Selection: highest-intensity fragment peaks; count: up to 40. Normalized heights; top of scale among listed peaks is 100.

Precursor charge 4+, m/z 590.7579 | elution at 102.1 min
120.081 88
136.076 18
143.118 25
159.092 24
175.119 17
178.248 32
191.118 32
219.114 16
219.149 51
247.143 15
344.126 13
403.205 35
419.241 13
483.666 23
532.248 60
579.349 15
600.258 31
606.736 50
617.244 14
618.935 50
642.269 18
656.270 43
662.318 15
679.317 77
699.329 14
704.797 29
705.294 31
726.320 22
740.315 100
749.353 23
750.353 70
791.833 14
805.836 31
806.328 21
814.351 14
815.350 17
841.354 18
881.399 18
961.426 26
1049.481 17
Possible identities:
1) FVSGDPGAGWAEVPAMAFENNR + a calcium ion in place of two protons (+37.947 Da) (site open), probability 0.40
Precursor neutral mass: 2359.002 Da
Peak assignments:
175.119 → y1 +R
403.205 → y3 +NN
532.248 → y4 +E
679.317 → y5 +F
750.353 → y6 +A
881.399 → y7 +M
1049.481 → y9 +PA
815.350 → y14²⁺
247.143 → b2 +FV
219.149 → a2
191.118 → int AF-CO
219.114 → int AF
120.081 → immonium F
159.092 → immonium W

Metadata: The biological source of the sample is Moorella thermoacetica ATCC 39073. Digestion was done with trypsin. Tandem mass spectra were obtained on Orbitrap Fusion Lumos by means of HCD fragmentation.